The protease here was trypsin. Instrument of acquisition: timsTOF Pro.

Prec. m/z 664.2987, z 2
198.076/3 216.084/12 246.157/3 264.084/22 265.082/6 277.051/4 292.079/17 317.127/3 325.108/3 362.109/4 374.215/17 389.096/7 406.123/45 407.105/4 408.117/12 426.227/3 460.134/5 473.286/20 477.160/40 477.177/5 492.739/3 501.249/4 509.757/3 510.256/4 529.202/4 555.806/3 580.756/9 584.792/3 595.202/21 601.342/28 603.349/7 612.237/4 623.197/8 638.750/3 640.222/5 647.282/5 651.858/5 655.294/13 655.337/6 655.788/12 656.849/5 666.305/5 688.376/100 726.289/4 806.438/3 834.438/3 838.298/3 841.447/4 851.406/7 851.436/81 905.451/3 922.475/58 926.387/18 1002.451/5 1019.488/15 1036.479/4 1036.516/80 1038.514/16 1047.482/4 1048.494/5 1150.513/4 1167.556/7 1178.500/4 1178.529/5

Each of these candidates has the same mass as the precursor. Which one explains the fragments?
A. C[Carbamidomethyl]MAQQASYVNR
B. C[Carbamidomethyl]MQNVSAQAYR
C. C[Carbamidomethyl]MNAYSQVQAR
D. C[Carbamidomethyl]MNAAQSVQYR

Option C. Matched fragment ions of the b and y series: 3 for A, 3 for B, 14 for C and 8 for D.

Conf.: confident
Ions assigned:
- y6, 688.376
- y7, 851.436
- y9, 1036.516
- y8, 922.475
- b3, 406.123
- b4, 477.160
- y5, 601.342
- a2, 264.084
- y4, 473.286
- b2, 292.079
- y3, 374.215
- y9-NH3, 1019.488
- prec-H2O++, 655.294
- prec-NH3++, 655.788
- b5-NH3, 623.197
- y10, 1167.556
- b3-NH3, 389.096
- b5, 640.222
- b4-NH3, 460.134
- y9-NH3++, 510.256
- internal MNA, 317.127
- y8-NH3, 905.451
- y7++, 426.227
- y9-H2O++, 509.757
- y2, 246.157